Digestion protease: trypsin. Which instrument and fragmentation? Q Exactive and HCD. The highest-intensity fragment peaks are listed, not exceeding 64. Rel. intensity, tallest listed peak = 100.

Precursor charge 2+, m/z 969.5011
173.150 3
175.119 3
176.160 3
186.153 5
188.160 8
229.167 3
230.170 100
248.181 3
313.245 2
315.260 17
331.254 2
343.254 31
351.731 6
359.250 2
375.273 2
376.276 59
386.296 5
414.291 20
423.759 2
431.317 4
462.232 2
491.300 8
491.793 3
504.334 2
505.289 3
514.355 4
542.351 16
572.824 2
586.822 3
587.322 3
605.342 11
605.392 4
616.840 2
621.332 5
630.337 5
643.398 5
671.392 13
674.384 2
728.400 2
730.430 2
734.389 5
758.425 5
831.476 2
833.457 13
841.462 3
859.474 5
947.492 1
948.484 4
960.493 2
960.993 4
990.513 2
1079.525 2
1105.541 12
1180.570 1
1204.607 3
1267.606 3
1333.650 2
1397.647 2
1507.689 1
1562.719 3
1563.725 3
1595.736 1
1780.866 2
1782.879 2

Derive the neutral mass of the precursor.
Mass (neutral) 1936.988 Da, computed as (m/z − 1.00728) × 2.

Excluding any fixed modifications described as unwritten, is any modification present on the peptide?
Yes, it carries a TMT 6/10/11-plex tag on the N-terminus and a TMT 6/10/11-plex tag on K13.

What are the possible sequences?
(+229.16)-LAQESTMDVENDK(+229.16)
Conf.: confident
Other contenders: none found

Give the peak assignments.
- 230.170: tag ion
- 376.276: y1
- 343.254: b1
- 414.291: b2
- 315.260: a1
- 542.351: b3
- 833.457: y5
- 671.392: b4
- 1105.541: b8
- 605.342: y3
- 491.300: y2
- 643.398: a4
- 758.425: b5
- 859.474: b6
- 386.296: a2
- 734.389: y4
- 960.993: precursor-NH3^2
- 514.355: a3
- 948.484: y6
- 1563.725: b12 isotope
- 841.462: b6-H2O
- 1267.606: y9
- 1204.607: b9
- 1562.719: b12
- 831.476: a6
- 1333.650: b10
- 1079.525: y7
- 990.513: b7
- 960.493: precursor-H2O^2
- 359.250: y1-NH3
- 730.430: a5
- 1180.570: y8
- 1595.736: y12
- 1507.689: y11-NH3

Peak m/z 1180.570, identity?
What appears at m/z 1180.570 is y8, namely the last 8 residues (TMDVENDK), charge 1+.

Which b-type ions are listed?
b1, b2, b3, b4, b5, b6, b7, b8, b9, b10 and b12.